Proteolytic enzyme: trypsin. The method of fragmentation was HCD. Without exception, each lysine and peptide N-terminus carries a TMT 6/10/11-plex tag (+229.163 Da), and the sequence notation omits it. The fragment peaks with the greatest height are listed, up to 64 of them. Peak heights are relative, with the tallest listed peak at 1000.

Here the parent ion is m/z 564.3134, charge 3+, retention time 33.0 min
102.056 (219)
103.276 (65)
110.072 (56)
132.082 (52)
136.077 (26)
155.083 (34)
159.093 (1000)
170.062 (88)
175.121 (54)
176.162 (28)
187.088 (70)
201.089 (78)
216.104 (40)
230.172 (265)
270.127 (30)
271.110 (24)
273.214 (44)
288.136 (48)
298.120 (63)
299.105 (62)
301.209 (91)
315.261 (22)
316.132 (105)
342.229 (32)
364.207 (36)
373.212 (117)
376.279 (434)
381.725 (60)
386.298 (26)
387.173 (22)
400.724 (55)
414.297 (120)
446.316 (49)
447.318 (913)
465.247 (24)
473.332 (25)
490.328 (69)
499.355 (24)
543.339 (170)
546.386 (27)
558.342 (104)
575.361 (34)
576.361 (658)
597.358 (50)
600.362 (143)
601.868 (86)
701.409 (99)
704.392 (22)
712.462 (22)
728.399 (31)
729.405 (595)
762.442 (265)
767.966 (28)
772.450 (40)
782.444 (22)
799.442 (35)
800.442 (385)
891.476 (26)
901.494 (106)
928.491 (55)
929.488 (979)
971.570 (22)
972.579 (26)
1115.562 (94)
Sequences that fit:
1) ALEGEAEWEAK: near certain, 99%
Modifications: only the fixed ones; Theoretical neutral mass: 1689.8979 Da; Matched intensity: 82%; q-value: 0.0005; Neutral mass: 1689.918 Da
Labelled peaks: 102.056 = imm(E), 159.093 = imm(W), 201.089 = EA internal, 230.172 = tag ion, 273.214 = a1, 288.136 = EW-CO internal, 298.120 = EW-H2O internal, 301.209 = b1, 316.132 = EW internal, 373.212 = y4-NH3++, 376.279 = y1, 381.725 = y4++, 386.298 = a2, 387.173 = AEW internal, 414.297 = b2, 447.318 = y2, 543.339 = b3, 576.361 = y3, 600.362 = b4, 701.409 = a5, 729.405 = b5, 762.442 = y4, 772.450 = a6, 800.442 = b6, 901.494 = a7, 929.488 = b7, 1115.562 = b8